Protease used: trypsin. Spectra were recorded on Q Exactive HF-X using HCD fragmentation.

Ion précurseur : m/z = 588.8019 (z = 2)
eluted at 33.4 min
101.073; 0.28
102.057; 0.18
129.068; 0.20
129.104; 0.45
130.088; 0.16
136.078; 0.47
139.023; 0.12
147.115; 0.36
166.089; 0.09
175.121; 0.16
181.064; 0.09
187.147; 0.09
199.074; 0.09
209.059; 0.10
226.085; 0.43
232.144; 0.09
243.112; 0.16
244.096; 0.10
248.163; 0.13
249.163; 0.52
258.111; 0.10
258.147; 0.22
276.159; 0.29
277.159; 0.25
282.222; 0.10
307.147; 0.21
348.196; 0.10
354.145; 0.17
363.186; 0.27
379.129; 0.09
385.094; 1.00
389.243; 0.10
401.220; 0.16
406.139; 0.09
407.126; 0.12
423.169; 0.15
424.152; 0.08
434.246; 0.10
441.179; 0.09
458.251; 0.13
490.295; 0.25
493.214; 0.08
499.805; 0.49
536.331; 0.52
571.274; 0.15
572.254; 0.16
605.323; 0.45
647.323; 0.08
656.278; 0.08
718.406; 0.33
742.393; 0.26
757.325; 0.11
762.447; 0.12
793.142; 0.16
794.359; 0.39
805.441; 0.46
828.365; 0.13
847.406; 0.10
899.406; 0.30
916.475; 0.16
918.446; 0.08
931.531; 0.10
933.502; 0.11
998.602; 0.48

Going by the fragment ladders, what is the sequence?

Neutral precursor mass: 1175.589 Da, from m/z 588.8019 at charge 2+.

Starting from water plus a proton (19.018), the y series reads from the C-terminus:
y1 147.115: +128.097 = K
y2 276.159: +129.044 = E
y3 389.243: +113.084 = L/I
y4 490.295: +101.052 = T
y5 605.323: +115.028 = D
y6 718.406: +113.083 = L/I
y7 805.441: +87.035 = S
y8 933.502: +128.061 = Q
Delta (MH+ - last y): 243.09 = tentatively D + Q, or E + N, or G + W, order unknown

Sequence with mass gaps: <gap 243.09>QSLDTLEK. Mass does not tell L from I, so L stands for either.

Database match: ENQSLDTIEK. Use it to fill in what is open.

- EN: calculated 243.086, observed 243.09
The whole peptide comes to 1175.567 Da, against 1175.589 measured.

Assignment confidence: almost certain, 99%
Marked peaks:
147.115 y(1)+
276.159 y(2)+
389.243 y(3)+
490.295 y(4)+
605.323 y(5)+
718.406 y(6)+
805.441 y(7)+
933.502 y(8)+
244.096 b(2)+
129.104 y(1)-H2O+
130.088 y(1)-NH3+
258.147 y(2)-H2O+
916.475 y(8)-NH3+
458.251 y(8)-H2O++
226.085 b(2)-H2O+
354.145 b(3)-H2O+
441.179 b(4)-H2O+
102.057 a(1)+
101.073 immonium Q